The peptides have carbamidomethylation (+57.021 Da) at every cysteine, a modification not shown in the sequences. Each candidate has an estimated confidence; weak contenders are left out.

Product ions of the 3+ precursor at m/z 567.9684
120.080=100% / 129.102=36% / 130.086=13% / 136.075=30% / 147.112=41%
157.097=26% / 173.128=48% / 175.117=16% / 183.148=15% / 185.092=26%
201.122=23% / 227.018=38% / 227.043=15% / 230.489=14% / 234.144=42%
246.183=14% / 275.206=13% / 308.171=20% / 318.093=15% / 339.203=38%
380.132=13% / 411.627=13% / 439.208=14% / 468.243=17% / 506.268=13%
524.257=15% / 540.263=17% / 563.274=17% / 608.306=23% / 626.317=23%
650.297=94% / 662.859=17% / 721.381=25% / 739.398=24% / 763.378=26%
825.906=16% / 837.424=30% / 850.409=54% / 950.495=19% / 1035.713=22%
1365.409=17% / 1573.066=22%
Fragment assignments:
mz,ion
129.102,y1-H2O
130.086,y1-NH3
147.112,y1
234.144,y2
318.093,internal SDD
339.203,internal PIQ
468.243,internal PIQE
563.274,y5
608.306,b6-H2O
626.317,b6
650.297,y6
721.381,b7-H2O
739.398,b7
763.378,y7
850.409,y8
Suggested sequence: APIQESLLSLSDDVSK
Confidence in the match: 99%
Modifications: none
Error: +0.1 ppm
Share of listed intensity explained: 44%
Bond coverage: 8 of 15
Observed mass: 1700.883 Da
Stretches of unproven order: A1-S6, D12-V14

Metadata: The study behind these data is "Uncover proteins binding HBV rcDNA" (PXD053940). Sample origin: Homo sapiens. The sample: strain: HepG2-NTCP-K7; material: cell extract; time: 5 min; extract: streptavidin bead pull-down, urea elution. Peptides were produced with trypsin as the protease. Acquisition details: instrument Orbitrap Exploris 480, fragmentation HCD.